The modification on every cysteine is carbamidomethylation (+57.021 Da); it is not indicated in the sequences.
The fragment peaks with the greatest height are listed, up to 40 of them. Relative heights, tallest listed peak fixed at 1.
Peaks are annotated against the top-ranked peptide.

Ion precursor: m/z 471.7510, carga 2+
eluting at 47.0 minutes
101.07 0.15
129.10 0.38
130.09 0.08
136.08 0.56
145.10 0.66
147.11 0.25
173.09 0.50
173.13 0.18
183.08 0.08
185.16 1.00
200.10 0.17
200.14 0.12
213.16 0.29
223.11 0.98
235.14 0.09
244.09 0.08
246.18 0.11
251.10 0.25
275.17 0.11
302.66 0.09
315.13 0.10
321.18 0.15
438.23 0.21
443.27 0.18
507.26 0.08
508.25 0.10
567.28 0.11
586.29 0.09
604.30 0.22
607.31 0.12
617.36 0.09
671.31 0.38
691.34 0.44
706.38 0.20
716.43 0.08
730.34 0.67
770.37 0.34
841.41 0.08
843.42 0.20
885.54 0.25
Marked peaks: y1 +K = 147.11; y3 +GA = 275.17; y4 +Y = 438.23; y5 +E = 567.28; y6 +Y = 730.34; y7 +L = 843.42; b2 +VL = 213.16; y1-18 = 129.10; y1-17 = 130.09; y2-18 = 200.14; a2 = 185.16; immonium Y = 136.08
Peptide: VLYEYGAK
Conf.: almost certain, 99%
Could also be: n/a
Modified residues: none | Molecular formula: C45H67N9O13 | Calculated mass: 941.4858 Da | Precursor mass error: +1.7 ppm | Bond coverage: 6 of 7 | Neutral mass: 941.487 Da
Probable second peptide in the scan: TAVYM[Oxidation]DVK [z=2] - b2 = 173.09; y2 = 246.18; y4 = 508.25; y5 = 671.31; y6 = 770.37; y7 = 841.41

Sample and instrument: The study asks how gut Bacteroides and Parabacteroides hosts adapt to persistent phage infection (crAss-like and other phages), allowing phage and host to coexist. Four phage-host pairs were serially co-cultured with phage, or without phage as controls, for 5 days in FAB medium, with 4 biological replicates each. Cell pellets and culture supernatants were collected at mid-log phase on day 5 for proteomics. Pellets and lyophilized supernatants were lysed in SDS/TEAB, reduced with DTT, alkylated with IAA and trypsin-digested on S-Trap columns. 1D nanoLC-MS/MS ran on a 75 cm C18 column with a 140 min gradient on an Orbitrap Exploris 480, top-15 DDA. Digestion protease: trypsin. Recorded with HCD fragmentation (instrument: Orbitrap Exploris 480).